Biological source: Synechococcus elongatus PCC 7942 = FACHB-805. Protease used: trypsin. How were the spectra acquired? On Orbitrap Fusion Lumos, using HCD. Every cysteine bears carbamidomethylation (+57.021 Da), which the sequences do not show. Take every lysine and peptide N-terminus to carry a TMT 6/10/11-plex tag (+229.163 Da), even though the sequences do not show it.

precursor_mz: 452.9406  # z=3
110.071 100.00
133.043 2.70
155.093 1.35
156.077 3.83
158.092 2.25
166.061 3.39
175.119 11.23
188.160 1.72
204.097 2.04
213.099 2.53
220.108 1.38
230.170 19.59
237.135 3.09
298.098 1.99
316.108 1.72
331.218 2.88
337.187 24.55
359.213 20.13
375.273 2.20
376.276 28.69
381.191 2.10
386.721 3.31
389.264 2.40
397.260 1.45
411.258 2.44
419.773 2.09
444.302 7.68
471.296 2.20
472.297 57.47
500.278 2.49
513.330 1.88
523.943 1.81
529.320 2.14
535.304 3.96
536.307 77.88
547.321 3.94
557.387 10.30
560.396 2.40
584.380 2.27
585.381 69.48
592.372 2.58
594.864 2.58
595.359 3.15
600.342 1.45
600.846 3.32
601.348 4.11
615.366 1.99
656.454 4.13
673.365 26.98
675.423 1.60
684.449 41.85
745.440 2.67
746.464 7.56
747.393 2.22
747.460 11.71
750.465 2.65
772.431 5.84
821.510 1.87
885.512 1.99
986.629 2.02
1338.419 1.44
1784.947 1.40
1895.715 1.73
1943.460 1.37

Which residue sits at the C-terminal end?
The residue is lysine (K).

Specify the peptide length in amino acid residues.
It contains 7 residues.

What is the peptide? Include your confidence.
ELIVHCK (prob. 99%)

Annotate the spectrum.
110.071 = immonium H, 536.307 = y2, 585.381 = b3, 472.297 = b2, 684.449 = b4, 376.276 = y1, 673.365 = y3, 337.187 = y3^2, 359.213 = b1, 230.170 = whole tag, 557.387 = a3, 444.302 = a2, 772.431 = y4, 656.454 = a4, 386.721 = y4^2, 237.135 = internal-VH, 331.218 = a1, 133.043 = immonium C(cam), 411.258 = b5^2, 885.512 = y5, 298.098 = internal-HC, 821.510 = b5

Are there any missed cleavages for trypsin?
Missed sites: 0.

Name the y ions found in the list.
y1, y2, y3, y4 and y5.